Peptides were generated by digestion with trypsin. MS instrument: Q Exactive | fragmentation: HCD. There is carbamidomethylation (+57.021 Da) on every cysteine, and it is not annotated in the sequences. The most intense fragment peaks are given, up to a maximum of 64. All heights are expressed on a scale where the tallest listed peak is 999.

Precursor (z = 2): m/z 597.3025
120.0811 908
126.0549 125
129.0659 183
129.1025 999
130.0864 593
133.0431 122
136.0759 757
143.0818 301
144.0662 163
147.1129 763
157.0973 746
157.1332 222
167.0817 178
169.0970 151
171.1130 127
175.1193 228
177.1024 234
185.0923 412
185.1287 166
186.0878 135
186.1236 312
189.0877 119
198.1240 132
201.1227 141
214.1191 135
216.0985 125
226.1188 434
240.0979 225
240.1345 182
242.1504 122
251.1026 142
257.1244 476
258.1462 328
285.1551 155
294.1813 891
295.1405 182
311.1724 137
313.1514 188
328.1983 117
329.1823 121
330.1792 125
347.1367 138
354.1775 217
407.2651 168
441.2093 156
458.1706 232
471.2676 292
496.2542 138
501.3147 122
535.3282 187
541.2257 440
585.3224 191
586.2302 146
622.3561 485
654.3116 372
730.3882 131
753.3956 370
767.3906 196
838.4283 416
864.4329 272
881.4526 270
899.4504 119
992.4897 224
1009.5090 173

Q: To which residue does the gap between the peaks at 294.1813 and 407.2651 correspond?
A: Observed 113.0838, residue mass 113.0841, matched to leucine or isoleucine (L/I).

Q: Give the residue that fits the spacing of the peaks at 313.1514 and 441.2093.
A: The gap amounts to 128.0579; the matching residue is glutamine (Q) at residue mass 128.0586.

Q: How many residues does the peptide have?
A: Number of residues: 11.

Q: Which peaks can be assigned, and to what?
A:
y1-H2O: 129.1025
F immonium: 120.0811
y2: 294.1813
y1: 147.1129
a2: 157.0973
y1-NH3: 130.0864
b2: 185.0923
y7: 753.3956
y8-NH3: 864.4329
y8: 881.4526
y9-NH3: 992.4897
internal PQQ: 354.1775
b3: 313.1514
y5: 535.3282
b3-H2O: 295.1405
b2-H2O: 167.0817
y9: 1009.5090
y3: 407.2651
b4: 441.2093
a3: 285.1551
internal QM[Oxidation]A: 347.1367
internal GAI: 242.1504

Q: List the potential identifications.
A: SPQQM[Oxidation]AGAIFK
Assignment confidence: 99%
Not ruled out: nothing close

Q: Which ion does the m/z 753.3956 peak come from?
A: It is y7 at m/z 753.3956: the last 7 residues (MAGAIFK), charge 1+.